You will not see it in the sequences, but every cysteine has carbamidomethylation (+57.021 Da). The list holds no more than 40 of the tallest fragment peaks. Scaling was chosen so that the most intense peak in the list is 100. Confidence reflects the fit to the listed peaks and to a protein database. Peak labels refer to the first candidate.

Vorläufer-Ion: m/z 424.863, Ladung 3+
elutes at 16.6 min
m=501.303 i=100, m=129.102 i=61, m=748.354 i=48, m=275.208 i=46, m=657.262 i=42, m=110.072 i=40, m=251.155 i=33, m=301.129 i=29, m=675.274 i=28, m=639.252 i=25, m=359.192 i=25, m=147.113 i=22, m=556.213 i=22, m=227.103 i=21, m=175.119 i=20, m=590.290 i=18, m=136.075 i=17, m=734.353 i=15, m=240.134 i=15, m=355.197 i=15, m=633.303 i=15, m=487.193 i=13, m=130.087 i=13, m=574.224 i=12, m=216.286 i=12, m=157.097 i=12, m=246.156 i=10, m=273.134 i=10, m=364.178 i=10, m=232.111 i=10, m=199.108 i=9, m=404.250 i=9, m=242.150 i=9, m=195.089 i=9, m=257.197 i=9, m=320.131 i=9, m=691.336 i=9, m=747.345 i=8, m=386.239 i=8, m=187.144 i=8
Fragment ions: y1+ +R 175.119, y2+ +A 246.156, y6+ 590.290, y7++ +H 364.178, Imm-H 110.072
Peptide: CQASVHGASEAR - leaning, 80% / PELDACDVPEK - doubtful, 5%
Observed mass: 1271.567 Da

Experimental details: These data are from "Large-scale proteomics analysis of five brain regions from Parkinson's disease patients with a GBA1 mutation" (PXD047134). The sample was obtained from Homo sapiens. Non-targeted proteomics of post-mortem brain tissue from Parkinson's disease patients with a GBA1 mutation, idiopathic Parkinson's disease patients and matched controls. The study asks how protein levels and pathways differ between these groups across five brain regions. Tissue lysed in 5% SDS, S-Trap digestion with trypsin, nanoUPLC C18 (T3 HSS) 150 min gradient, Q Exactive HFX, data-dependent acquisition Top20. Conditions of this sample: material: brain tissue; clinical group: idiopathic Parkinson's disease. Enzyme used for proteolysis: trypsin. Peptide fragmentation: HCD.